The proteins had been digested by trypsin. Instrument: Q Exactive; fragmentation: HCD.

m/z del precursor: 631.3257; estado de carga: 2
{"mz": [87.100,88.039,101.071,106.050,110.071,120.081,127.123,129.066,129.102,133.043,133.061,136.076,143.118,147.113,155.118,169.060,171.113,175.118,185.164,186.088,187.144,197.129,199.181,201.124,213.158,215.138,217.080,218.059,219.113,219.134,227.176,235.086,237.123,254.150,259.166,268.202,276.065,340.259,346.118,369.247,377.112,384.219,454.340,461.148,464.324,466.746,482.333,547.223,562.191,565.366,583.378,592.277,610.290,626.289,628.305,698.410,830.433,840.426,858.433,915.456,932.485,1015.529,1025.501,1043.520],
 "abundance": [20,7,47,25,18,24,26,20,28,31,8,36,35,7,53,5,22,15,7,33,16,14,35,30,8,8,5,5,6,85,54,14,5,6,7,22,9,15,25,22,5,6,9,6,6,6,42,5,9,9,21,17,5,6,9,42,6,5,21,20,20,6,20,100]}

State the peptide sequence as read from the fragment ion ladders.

Taking the precursor at m/z 631.3257 with its charge of 2+, we get a neutral mass of 1260.637 Da.

b series (read from the N-terminus; start 1.007, a proton):
b1 155.118: +154.111 = K with the terminal +26.02
b2 268.202: +113.084 = L/I
b3 369.247: +101.045 = T
b4 482.333: +113.086 = L/I
b5 583.378: +101.045 = T
b6 698.410: +115.032 = D
b7 858.433: +160.023 = C(+57.02)
b8 915.456: +57.023 = G
b9 1043.520: +128.064 = Q
What is left from the last b ion to MH+ less water: 200.11 = maybe L/I + S, or T + V; order not shown

What the steps support is (+26)-KLTLTDC(cam)GQ[200.11 Da]; they leave the rest open. Each L may be isoleucine.

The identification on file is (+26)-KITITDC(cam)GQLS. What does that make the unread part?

200.11 Da is LS, whose residues add up to 200.116.
Its calculated mass is 1260.638 Da, and the precursor gives 1260.637.

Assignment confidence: 90%
Fragment assignments:
  88.04 y1-H2O
  101.07 Imm-Q
  106.05 y1
  127.12 a1
  133.04 Imm-C(cam)
  155.12 b1
  186.09 int(GQ)
  187.14 int(IT-CO)
  197.13 int(IT-H2O)
  201.12 y2-H2O
  215.14 int(IT)
  217.08 int(TD)
  218.06 int(C(cam)G)
  219.13 y2
  268.20 b2
  276.07 int(DC(cam))
  346.12 int(C(cam)GQ)
  369.25 b3
  377.11 int(TDC(cam))
  454.34 a4
  464.32 b4-H2O
  482.33 b4
  547.22 y5-NH3
  565.37 b5-H2O
  583.38 b5
  698.41 b6
  840.43 b7-H2O
  858.43 b7
  915.46 b8
  1015.53 a9
  1025.50 b9-H2O
  1043.52 b9